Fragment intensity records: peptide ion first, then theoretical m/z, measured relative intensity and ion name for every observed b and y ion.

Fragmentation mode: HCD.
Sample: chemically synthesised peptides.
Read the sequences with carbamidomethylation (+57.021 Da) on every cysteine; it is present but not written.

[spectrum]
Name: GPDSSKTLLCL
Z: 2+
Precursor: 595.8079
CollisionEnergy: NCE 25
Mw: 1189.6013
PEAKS
132.102,10 (y1)
155.081,8 (b2)
270.108,14 (b3)
292.133,97 (y2)
357.140,7 (b4)
393.703,1 (b8++)
405.217,13 (y3)
444.173,4 (b5)
450.245,6 (b9++)
518.301,1 (y4)
518.771,1 (y9++)
530.261,38 (b10++)
567.297,8 (y10++)
572.267,7 (b6)
619.348,2 (y5)
673.315,5 (b7)
747.443,7 (y6)
786.399,25 (b8)
834.475,11 (y7)
899.483,100 (b9)
921.507,12 (y8)
1036.534,15 (y9)
1059.514,15 (b10)

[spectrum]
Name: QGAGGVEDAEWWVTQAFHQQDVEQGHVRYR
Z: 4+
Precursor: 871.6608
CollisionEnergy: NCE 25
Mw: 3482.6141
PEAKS
175.119,5 (y1)
186.087,21 (b2)
257.124,22 (b3)
314.146,5 (b4)
458.249,9 (y7++)
470.236,4 (b6)
522.770,4 (y8++)
572.305,26 (y9++)
629.818,4 (y10++)
666.661,6 (y16+++)
700.344,16 (y17+++)
733.367,17 (y18+++)
757.877,13 (y12++)
785.342,4 (b9)
795.393,32 (y19+++)
826.406,25 (y13++)
857.419,40 (y20+++)
899.940,36 (y14++)
900.434,48 (y21+++)
914.385,8 (b10)
924.113,12 (y22+++)
935.459,38 (y15++)
962.455,36 (y23+++)
999.488,40 (y16++)
1005.469,45 (y24+++)
1038.492,10 (y25+++)
1049.474,5 (b19++)
1049.487,5 (b28+++)
1050.012,100 (y17++)
1057.499,14 (y26+++)
1076.506,19 (y27+++)
1099.546,67 (y18++)
1119.192,7 (y29+++)
1143.602,6 (y9)
1192.586,48 (y19++)
1285.625,24 (y20++)
1350.147,7 (y21++)
1385.665,3 (y22++)

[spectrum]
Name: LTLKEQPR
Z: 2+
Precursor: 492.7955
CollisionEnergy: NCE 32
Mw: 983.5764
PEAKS
175.119,10 (y1)
215.139,31 (b2)
272.172,16 (y2)
328.223,1 (b3)
329.188,36 (y5++)
385.730,41 (y6++)
400.230,24 (y3)
436.253,63 (y7++)
456.318,1 (b4)
529.273,89 (y4)
585.361,3 (b5)
657.368,100 (y5)
770.452,72 (y6)
871.500,17 (y7)

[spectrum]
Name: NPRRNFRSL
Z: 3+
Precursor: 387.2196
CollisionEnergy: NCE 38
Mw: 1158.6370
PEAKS
132.102,82 (y1)
219.134,62 (y2)
262.656,58 (b4++)
319.678,25 (b5++)
368.204,19 (b3)
375.235,79 (y3)
396.727,55 (y6++)
471.262,43 (b7++)
522.303,100 (y4)
636.346,89 (y5)
785.417,18 (b6)

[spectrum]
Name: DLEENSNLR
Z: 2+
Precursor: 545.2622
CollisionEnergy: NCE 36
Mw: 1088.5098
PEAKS
175.119,21 (y1)
229.118,41 (b2)
288.203,10 (y2)
358.161,7 (b3)
402.246,9 (y3)
489.278,24 (y4)
603.321,57 (y5)
732.363,79 (y6)
861.406,100 (y7)

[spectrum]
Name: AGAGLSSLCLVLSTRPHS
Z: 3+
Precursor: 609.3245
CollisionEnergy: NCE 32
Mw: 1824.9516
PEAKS
129.066,27 (b2)
200.103,11 (b3)
243.109,1 (y2)
257.124,20 (b4)
340.162,15 (y3)
342.675,2 (y6++)
370.208,7 (b5)
399.217,6 (y7++)
448.751,1 (y8++)
457.241,2 (b6)
496.263,7 (y4)
505.293,1 (y9++)
544.273,1 (b7)
585.308,15 (y10++)
597.310,18 (y5)
641.850,10 (y11++)
684.342,74 (y6)
685.366,30 (y12++)
728.882,43 (y13++)
785.424,5 (y14++)
797.426,100 (y7)
813.935,17 (y15++)
817.387,4 (b9)
849.454,4 (y16++)
877.965,3 (y17++)
896.495,51 (y8)
930.471,3 (b10)
1009.579,26 (y9)
1169.609,23 (y10)
1282.694,3 (y11)
1369.726,1 (y12)

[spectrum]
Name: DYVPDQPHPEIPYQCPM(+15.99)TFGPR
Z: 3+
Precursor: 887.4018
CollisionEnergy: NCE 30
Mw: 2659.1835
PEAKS
175.119,1 (y1)
272.172,1 (y2)
279.098,100 (b2)
329.193,7 (y3)
378.166,11 (b3)
411.202,12 (y7++)
476.262,3 (y4)
491.218,5 (y8++)
555.247,3 (y9++)
577.309,3 (y5)
685.305,13 (y11++)
724.345,1 (y6)
741.847,1 (y12++)
821.397,30 (y7)
854.895,5 (y14++)
923.424,3 (y15++)
971.951,8 (y16++)
981.428,16 (y8)
1035.980,5 (y17++)
1093.493,6 (y18++)
1109.487,6 (y9)
1142.020,97 (y19++)
1291.595,4 (b11)
1369.603,12 (y11)
1708.782,6 (y14)

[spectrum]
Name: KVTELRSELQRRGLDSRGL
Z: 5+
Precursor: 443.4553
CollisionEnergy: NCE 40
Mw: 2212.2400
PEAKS
132.102,9 (y1)
173.116,1 (y3++)
189.123,12 (y2)
228.171,4 (b2)
345.224,3 (y3)
386.555,13 (y10+++)
424.249,28 (y11+++)
432.257,100 (y4)
437.249,8 (y8++)
447.593,2 (b11+++)
458.261,7 (b4)
467.264,3 (y12+++)
472.264,6 (b8++)
496.274,19 (y13+++)
547.283,18 (y5)
548.308,11 (y14+++)
623.682,42 (b16+++)
629.017,14 (y16+++)
635.871,3 (y11++)
660.367,8 (y6)
662.699,32 (y17+++)
717.389,17 (y7)

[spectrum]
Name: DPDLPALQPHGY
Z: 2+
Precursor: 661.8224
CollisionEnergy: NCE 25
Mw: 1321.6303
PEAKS
182.081,1 (y1)
213.087,7 (b2)
239.103,1 (y2)
328.114,78 (b3)
376.162,2 (y3)
441.198,48 (b4)
441.727,13 (y8++)
473.214,15 (y4)
498.269,3 (y9++)
538.251,2 (b5)
542.775,1 (b10++)
555.783,1 (y10++)
571.285,1 (b11++)
601.273,5 (y5)
604.309,3 (y11++)
609.288,2 (b6)
714.357,4 (y6)
722.372,3 (b7)
785.394,4 (y7)
850.430,3 (b8)
882.447,100 (y8)
995.531,3 (y9)
1110.558,2 (y10)

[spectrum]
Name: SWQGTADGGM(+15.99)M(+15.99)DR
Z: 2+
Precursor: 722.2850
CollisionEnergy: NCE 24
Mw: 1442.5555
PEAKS
175.119,4 (y1)
274.119,62 (b2)
290.146,3 (y2)
402.177,29 (b3)
437.181,5 (y3)
442.665,2 (y8++)
459.199,11 (b4)
493.189,1 (y9++)
521.700,1 (y10++)
560.246,9 (b5)
584.217,4 (y4)
585.729,100 (y11++)
631.283,5 (b6)
641.238,9 (y5)
678.769,7 (y12++)
698.260,38 (y6)
746.310,7 (b7)
803.332,2 (b8)
813.287,45 (y7)
884.324,45 (y8)
985.371,20 (y9)
1007.389,1 (b10)
1042.393,99 (y10)
1154.424,6 (b11)
1170.451,27 (y11)
1269.451,1 (b12)

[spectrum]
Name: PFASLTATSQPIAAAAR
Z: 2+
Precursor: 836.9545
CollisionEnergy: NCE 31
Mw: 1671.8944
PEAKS
175.119,9 (y1)
245.128,69 (b2)
246.156,5 (y2)
316.166,71 (b3)
317.193,8 (y3)
388.230,12 (y4)
403.198,49 (b4)
459.267,13 (y5)
516.282,16 (b5)
572.352,2 (y6)
617.329,13 (b6)
669.404,74 (y7)
688.366,8 (b7)
789.414,4 (b8)
797.463,22 (y8)
876.446,2 (b9)
884.495,48 (y9)
985.543,70 (y10)
1004.505,4 (b10)
1056.580,68 (y11)
1157.627,100 (y12)
1270.711,25 (y13)
1357.743,31 (y14)
1428.781,29 (y15)
1575.849,4 (y16)

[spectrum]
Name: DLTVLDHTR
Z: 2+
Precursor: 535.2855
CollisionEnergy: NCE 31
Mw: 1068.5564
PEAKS
175.119,10 (y1)
229.118,40 (b2)
276.167,7 (y2)
321.172,11 (y5++)
330.166,38 (b3)
370.706,19 (y6++)
413.226,29 (y3)
421.230,55 (y7++)
429.234,9 (b4)
477.772,9 (y8++)
528.253,42 (y4)
641.337,100 (y5)
740.405,47 (y6)
794.404,5 (b7)
841.453,62 (y7)